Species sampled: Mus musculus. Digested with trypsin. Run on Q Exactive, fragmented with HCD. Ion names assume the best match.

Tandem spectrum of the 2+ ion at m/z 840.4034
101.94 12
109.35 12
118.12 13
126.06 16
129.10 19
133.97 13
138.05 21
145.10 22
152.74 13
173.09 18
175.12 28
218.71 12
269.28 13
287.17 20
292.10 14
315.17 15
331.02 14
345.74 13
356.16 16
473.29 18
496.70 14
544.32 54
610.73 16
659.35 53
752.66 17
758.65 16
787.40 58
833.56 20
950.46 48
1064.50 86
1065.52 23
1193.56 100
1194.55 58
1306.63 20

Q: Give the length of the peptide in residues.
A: Peptide length = 16 residues.

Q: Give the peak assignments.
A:
y1 175.12
y4 473.29
y5 544.32
y6 659.35
y7 787.40
y8 950.46
y9 1064.50
y10 1193.56
y11 1306.63
b2 173.09
b5-H2O 356.16
a2 145.10
internal SGGI 315.17

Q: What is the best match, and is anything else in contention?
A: TASGGIENYQDAAQVR
P(correct): 99%

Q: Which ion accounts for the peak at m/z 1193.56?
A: Ion y10 is the peak at m/z 1193.56: the last 10 residues (ENYQDAAQVR), charge 1+.

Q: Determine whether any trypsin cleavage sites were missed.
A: No site was missed.

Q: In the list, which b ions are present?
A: b2.

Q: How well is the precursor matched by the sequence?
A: The theoretical m/z is 840.4028, which gives an error of +0.7 ppm.